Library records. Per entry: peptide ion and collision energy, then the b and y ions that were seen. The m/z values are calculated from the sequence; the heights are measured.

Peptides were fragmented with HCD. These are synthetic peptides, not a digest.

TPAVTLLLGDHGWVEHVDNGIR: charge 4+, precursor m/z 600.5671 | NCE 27
175.119 5 y1
199.108 41 b2
270.145 41 b3
369.213 18 b4
405.714 14 y7 2+
459.267 14 y4
470.261 5 b5
473.569 14 y12 3+
511.911 9 y13 3+
530.918 9 y14 3+
568.613 18 y15 3+
574.294 36 y5
576.302 18 b16 3+
606.308 32 y16 3+
609.325 9 b17 3+
641.320 23 y11 2+
644.003 23 y17 3+
673.363 27 y6
677.685 95 y18 3+
681.364 5 b13 2+
696.429 9 b7
709.850 23 y12 2+
710.708 55 y19 3+
734.387 100 y20 3+
766.738 18 y21 3+
795.420 9 b15 2+
795.874 73 y14 2+
852.416 55 y15 2+
908.958 41 y16 2+
965.500 23 y17 2+
1016.024 14 y18 2+

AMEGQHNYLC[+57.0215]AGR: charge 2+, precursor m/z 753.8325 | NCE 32
175.119 20 y1
203.085 29 b2
232.140 14 y2
303.178 16 y3
332.127 10 b3
389.149 4 b4
463.208 34 y4
495.732 52 y8 2+
517.208 5 b5
576.292 35 y5
588.272 31 y10 2+
652.794 32 y11 2+
654.266 17 b6
718.314 23 y12 2+
739.356 54 y6
768.309 15 b7
853.398 100 y7
931.373 11 b8
990.457 83 y8
1044.457 9 b9
1118.516 9 y9
1175.537 29 y10
1204.487 3 b10
1304.580 21 y11

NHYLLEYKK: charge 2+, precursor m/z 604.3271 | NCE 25
147.113 30 y1
252.109 80 b2
415.172 27 b3
438.271 23 y3
528.257 12 b4
547.306 38 y8 2+
680.398 22 y5
770.383 23 b6
793.482 24 y6
933.446 13 b7
956.545 100 y7
1061.542 14 b8

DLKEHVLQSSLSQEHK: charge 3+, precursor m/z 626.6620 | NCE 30
147.113 39 y1
229.118 21 b2
284.172 37 y2
312.161 18 b5 2+
314.656 5 y5 2+
361.695 37 b6 2+
371.198 11 y6 2+
413.214 8 y3
414.714 8 y7 2+
418.237 26 b7 2+
458.230 24 y8 2+
482.267 47 b8 2+
486.256 13 b4
522.259 16 y9 2+
525.783 18 b9 2+
541.273 16 y4
569.299 29 b10 2+
578.801 16 y10 2+
623.315 68 b5
625.841 5 b11 2+
628.305 84 y5
696.865 18 y12 2+
722.383 50 b6
741.389 45 y6
761.386 32 y13 2+
825.434 42 y14 2+
828.421 45 y7
835.467 32 b7
915.453 100 y8
1043.512 32 y9
1156.596 16 y10

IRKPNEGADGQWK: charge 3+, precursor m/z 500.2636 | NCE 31
147.113 89 y1
270.192 29 b2
305.195 9 b5 2+
333.192 70 y2
369.716 35 b6 2+
398.227 29 b7 2+
398.287 31 b3
433.746 26 b8 2+
491.259 85 b9 2+
518.272 68 y4
519.770 23 b10 2+
551.252 12 y10 2+
583.799 100 b11 2+
609.383 24 b5
615.299 17 y11 2+
633.299 87 y5
676.839 23 b12 2+
704.336 39 y6
738.426 7 b6
761.358 98 y7
866.484 6 b8
890.400 24 y8
981.511 9 b9
1038.533 10 b10
1166.591 20 b11

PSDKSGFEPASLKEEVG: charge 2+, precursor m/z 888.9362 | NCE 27
175.108 3 y2
185.092 3 b2
300.119 13 b3
428.214 23 b4
433.193 3 y4
515.246 10 b5
552.254 2 b11 2+
561.288 17 y5
572.267 5 b6
672.843 9 b13 2+
674.372 8 y6
719.336 17 b7
737.365 35 b14 2+
739.380 10 y14 2+
761.404 8 y7
796.894 9 y15 2+
801.886 73 b15 2+
840.410 10 y16 2+
848.378 56 b8
851.420 100 b16 2+
929.494 40 y9
945.431 2 b9
1016.468 11 b10
1058.536 7 y10
1103.500 9 b11
1205.605 3 y11
1216.584 20 b12
1262.626 7 y12
1344.679 8 b13
1349.658 15 y13

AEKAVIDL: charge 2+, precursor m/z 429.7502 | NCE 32
132.102 100 y1
201.087 15 b2
247.129 79 y2
329.182 20 b3
360.213 3 y3
364.203 2 b7 2+
400.219 63 b4
499.287 82 b5
612.372 19 b6
658.413 14 y6
727.398 18 b7

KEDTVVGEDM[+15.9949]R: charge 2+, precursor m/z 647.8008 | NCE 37
175.119 13 y1
322.154 63 y2
373.172 37 b3
437.181 7 y3
474.219 6 b4
566.224 3 y4
573.288 18 b5
623.245 46 y5
672.356 11 b6
722.314 49 y6
729.378 2 b7
821.382 16 y7
858.420 61 b8
922.430 20 y8
973.447 100 b9
1037.457 24 y9
1166.499 18 y10

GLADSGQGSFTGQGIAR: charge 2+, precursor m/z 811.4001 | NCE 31
171.113 45 b2
175.119 15 y1
242.150 10 b3
246.156 15 y2
357.177 9 b4
416.262 17 y4
444.209 4 b5
544.320 4 y5
601.342 21 y6
702.389 24 y7
849.458 18 y8
936.490 19 y9
993.511 100 y10
1121.570 9 y11
1178.591 23 y12
1265.623 14 y13
1380.650 9 y14
1451.687 12 y15

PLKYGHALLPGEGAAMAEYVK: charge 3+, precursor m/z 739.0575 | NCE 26
147.113 5 y1
211.144 9 b2
246.181 3 y2
339.239 3 b3
370.686 1 y6 2+
384.214 5 b7 2+
409.245 2 y3
440.756 36 b8 2+
497.298 69 b9 2+
538.287 2 y4
545.824 7 b10 2+
574.335 5 b11 2+
609.324 7 y5
611.792 100 y12 2+
638.856 10 b12 2+
667.367 7 b13 2+
668.334 17 y13 2+
696.383 3 b6
702.885 10 b14 2+
738.404 62 b15 2+
740.365 10 y6
767.420 5 b7
803.924 2 b16 2+
811.402 15 y7
839.443 3 b17 2+
880.504 14 b8
882.439 7 y8
903.964 3 b18 2+
938.967 1 y18 2+
939.460 27 y9
985.496 3 b19 2+
993.588 55 b9
1003.014 9 y19 2+
1059.556 3 y20 2+
1068.503 6 y10
1125.525 14 y11
1222.577 62 y12
1335.661 4 y13

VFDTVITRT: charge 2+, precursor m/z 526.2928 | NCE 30
120.066 5 y1
247.144 26 b2
276.167 4 y2
362.171 11 b3
377.214 11 y3
463.219 8 b4
490.298 46 y4
562.287 2 b5
589.367 23 y5
690.414 33 y6
805.441 100 y7
952.510 21 y8

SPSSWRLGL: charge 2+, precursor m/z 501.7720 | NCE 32
132.102 6 y1
185.092 30 b2
189.123 3 y2
272.124 5 b3
302.207 1 y3
458.256 34 y8 2+
458.309 5 y4
644.388 25 y5
701.337 2 b6
731.420 44 y6
814.421 1 b7
818.452 100 y7
871.442 2 b8
915.505 6 y8

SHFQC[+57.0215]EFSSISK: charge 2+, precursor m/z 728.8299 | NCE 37
147.113 11 y1
225.098 100 b2
234.145 34 y2
347.229 6 y3
372.167 30 b3
434.261 9 y4
500.225 10 b4
521.293 8 y5
660.256 6 b5
668.361 5 y6
789.298 12 b6
797.404 4 y7
936.367 7 b7
957.435 6 y8
1023.399 3 b8
1085.493 3 y9
1110.431 1 b9
1232.562 7 y10